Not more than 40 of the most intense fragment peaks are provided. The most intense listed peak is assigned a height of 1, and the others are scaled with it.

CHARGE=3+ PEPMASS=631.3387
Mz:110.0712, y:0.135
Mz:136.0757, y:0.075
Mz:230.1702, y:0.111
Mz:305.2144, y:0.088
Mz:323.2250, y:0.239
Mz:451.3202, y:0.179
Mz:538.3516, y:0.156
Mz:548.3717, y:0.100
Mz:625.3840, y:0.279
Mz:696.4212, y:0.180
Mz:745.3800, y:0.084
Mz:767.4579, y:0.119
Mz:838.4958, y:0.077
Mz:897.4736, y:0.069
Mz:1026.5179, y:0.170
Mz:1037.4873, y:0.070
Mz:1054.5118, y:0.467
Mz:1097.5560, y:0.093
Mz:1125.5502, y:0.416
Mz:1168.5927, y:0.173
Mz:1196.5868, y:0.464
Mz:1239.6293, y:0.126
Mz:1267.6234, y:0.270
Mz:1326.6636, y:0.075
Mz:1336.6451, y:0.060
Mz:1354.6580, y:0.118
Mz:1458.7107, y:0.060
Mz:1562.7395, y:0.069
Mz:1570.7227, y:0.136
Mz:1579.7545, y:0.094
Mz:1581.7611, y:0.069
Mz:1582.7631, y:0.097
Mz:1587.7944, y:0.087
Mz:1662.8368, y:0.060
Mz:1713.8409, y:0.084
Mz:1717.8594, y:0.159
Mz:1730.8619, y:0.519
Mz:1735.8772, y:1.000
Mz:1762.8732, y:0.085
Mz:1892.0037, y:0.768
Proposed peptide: (+304.21)-RDEGYEAAASSK(+304.21) (99%)
Modifications: a TMTpro tag on the N-terminus and a TMTpro tag on K12
Error: +0.5 ppm
Backbone bonds with an ion: 6 of 11
Protein's organism: Rattus norvegicus
Assignments:
Mz:110.0712, y:0.135, assignment:?
Mz:136.0757, y:0.075, assignment:imm. Y
Mz:230.1702, y:0.111, assignment:?
Mz:305.2144, y:0.088, assignment:whole tag
Mz:323.2250, y:0.239, assignment:?
Mz:451.3202, y:0.179, assignment:y1
Mz:538.3516, y:0.156, assignment:y2
Mz:548.3717, y:0.100, assignment:?
Mz:625.3840, y:0.279, assignment:y3
Mz:696.4212, y:0.180, assignment:y4
Mz:745.3800, y:0.084, assignment:b4-NH3
Mz:767.4579, y:0.119, assignment:y5
Mz:838.4958, y:0.077, assignment:y6
Mz:897.4736, y:0.069, assignment:?
Mz:1026.5179, y:0.170, assignment:a6
Mz:1037.4873, y:0.070, assignment:b6-NH3
Mz:1054.5118, y:0.467, assignment:b6
Mz:1097.5560, y:0.093, assignment:a7
Mz:1125.5502, y:0.416, assignment:b7
Mz:1168.5927, y:0.173, assignment:a8
Mz:1196.5868, y:0.464, assignment:b8
Mz:1239.6293, y:0.126, assignment:a9
Mz:1267.6234, y:0.270, assignment:b9
Mz:1326.6636, y:0.075, assignment:a10
Mz:1336.6451, y:0.060, assignment:b10-H2O
Mz:1354.6580, y:0.118, assignment:b10
Mz:1458.7107, y:0.060, assignment:?
Mz:1562.7395, y:0.069, assignment:?
Mz:1570.7227, y:0.136, assignment:?
Mz:1579.7545, y:0.094, assignment:?
Mz:1581.7611, y:0.069, assignment:?
Mz:1582.7631, y:0.097, assignment:?
Mz:1587.7944, y:0.087, assignment:?
Mz:1662.8368, y:0.060, assignment:?
Mz:1713.8409, y:0.084, assignment:?
Mz:1717.8594, y:0.159, assignment:?
Mz:1730.8619, y:0.519, assignment:?
Mz:1735.8772, y:1.000, assignment:?
Mz:1762.8732, y:0.085, assignment:?
Mz:1892.0037, y:0.768, assignment:precursor

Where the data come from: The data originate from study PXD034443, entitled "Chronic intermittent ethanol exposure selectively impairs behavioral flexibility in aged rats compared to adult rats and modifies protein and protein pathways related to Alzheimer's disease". This one is from Rattus norvegicus. Sample conditions: material: hippocampus; time: young adult (8 weeks old at start); tmt mix: ethanol gavage and water gavage rats; fraction: 16. Proteins were proteolysed with trypsin. Acquisition was done on Q Exactive HF.